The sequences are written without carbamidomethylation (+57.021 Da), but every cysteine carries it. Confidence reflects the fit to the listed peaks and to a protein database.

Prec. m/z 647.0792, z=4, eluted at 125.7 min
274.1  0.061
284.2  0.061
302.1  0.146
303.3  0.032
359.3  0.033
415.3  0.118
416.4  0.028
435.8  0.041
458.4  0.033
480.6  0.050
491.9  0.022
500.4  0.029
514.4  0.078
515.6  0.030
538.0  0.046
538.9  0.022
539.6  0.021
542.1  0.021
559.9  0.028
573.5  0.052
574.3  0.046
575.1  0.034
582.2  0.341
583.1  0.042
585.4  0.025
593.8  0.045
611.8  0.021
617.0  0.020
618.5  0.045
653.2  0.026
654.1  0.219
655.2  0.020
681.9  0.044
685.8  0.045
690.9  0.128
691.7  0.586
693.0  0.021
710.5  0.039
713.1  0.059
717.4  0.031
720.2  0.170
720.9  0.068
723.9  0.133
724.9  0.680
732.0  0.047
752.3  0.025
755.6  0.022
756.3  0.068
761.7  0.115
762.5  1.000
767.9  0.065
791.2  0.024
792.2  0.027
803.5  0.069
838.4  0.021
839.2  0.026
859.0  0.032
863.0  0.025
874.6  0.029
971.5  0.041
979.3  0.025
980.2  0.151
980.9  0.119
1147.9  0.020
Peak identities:
* 359.3 = y3
* 458.4 = y4
* 582.2 = y10(2+)
* 720.2 = y12(2+)
* 755.6 = y13(2+)
* 791.2 = y14(2+)
* 980.2 = y18(2+)
* 654.1 = y18(3+)
* 691.7 = y19(3+)
* 762.5 = y21(3+)
* 302.1 = b2
* 415.3 = b3
* 514.4 = b4
* 284.2 = b2-18
* 274.1 = a2
* 416.4 = b3 iso1
Sequence: DWLVIPDAAAAYIYEAVNKVSPR + an aluminium ion in place of three protons (+23.958 Da) (site open)
Confidence in the match: fairly confident, 90%

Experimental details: The sample was sourced from Gallus gallus. The sample: strain: Lohmann Tradition laying hens; material: egg vitelline membrane; time: 0 days (freshly laid); treatment: none (freshly laid). Digestion of the proteins employed trypsin. Instrument = LTQ Orbitrap Velos. The fragment scans are low resolution (about ±0.5 m/z).